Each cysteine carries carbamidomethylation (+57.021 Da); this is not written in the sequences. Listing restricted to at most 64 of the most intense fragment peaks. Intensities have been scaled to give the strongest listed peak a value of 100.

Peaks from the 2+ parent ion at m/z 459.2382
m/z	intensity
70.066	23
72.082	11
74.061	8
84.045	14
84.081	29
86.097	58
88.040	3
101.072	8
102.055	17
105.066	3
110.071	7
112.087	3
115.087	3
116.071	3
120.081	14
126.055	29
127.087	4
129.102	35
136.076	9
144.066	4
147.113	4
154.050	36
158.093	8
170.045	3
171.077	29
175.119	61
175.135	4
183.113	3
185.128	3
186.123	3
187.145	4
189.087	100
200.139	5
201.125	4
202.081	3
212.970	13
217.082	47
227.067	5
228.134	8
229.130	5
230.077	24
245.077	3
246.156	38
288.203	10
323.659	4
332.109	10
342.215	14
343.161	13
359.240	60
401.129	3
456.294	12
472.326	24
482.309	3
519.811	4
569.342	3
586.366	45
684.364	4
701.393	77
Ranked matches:
#1 SEDNILAR, probability 99%
Modified residues: none
Monoisotopic mass: 916.4614 Da
Precursor error: +0.5 ppm
Intensity explained: 67%
Bond coverage: 6 of 7
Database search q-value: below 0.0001
From protein: Inverted formin-2 (DPMN_113086, A0A9D4QQH9)
Location: 71-78
Neutral mass: 916.462 Da
Peak identities: 189.087 = a2 | 701.393 = y6 | 175.119 = y1 | 359.240 = y3 | 86.097 = L/I immonium | 217.082 = b2 | 586.366 = y5 | 246.156 = y2 | 472.326 = y4 | 230.077 = int(DN) | 102.055 = E immonium | 84.045 = E-H2O immonium | 342.215 = y3-NH3 | 343.161 = int(DNI) | 332.109 = b3 | 228.134 = int(NI) | 158.093 = y1-NH3 | 227.067 = int(ED-H2O) | 200.139 = int(NI-CO) | 229.130 = y2-NH3 | 684.364 = y6-NH3 | 88.040 = D immonium | 112.087 = R-NH3 immonium | 569.342 = y5-NH3 | 245.077 = int(ED) | 185.128 = int(LA) | 202.081 = int(DN-CO)

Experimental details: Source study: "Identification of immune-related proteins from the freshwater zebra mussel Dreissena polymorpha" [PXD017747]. The sample under study is from Dreissena polymorpha. For digestion, trypsin was used. Acquisition instrument: Q Exactive HF.